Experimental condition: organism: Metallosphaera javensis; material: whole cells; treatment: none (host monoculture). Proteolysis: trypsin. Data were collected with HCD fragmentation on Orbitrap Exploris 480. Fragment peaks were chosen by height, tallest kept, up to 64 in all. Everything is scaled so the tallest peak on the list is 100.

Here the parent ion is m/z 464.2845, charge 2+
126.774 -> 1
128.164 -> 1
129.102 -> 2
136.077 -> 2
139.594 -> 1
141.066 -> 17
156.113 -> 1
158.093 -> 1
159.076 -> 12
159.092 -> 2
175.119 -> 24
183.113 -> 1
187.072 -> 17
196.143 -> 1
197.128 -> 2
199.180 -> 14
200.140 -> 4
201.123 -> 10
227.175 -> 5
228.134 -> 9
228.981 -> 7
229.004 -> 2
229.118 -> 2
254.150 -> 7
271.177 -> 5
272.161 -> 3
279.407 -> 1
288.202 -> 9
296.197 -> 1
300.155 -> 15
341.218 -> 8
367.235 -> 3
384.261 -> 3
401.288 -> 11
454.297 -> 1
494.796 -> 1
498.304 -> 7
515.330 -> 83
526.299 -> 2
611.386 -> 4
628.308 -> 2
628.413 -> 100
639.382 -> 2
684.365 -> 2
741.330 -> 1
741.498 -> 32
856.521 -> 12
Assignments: 628.413 y5, 515.330 y4, 741.498 y6, 175.119 y1, 187.072 b2, 300.155 b3, 199.180 int(II-CO), 856.521 y7, 159.076 a2, 401.288 y3, 201.123 int(DI-CO), 228.134 int(IN), 288.202 y2, 341.218 int(IIN), 498.304 y4-NH3, 271.177 y2-NH3, 227.175 int(II), 200.140 int(IN-CO), 611.386 y5-NH3, 272.161 a3, 384.261 y3-NH3, 229.118 int(DI), 158.093 y1-NH3
Suggested sequence: ADIINLLR
P(correct): 0.99
Other contenders: none found
PTMs: none; Molecular formula: C41H74N12O12; Theoretical neutral mass: 926.5549 Da; Error: -0.5 ppm; Explained intensity: 85%; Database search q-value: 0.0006; Observed mass: 926.554 Da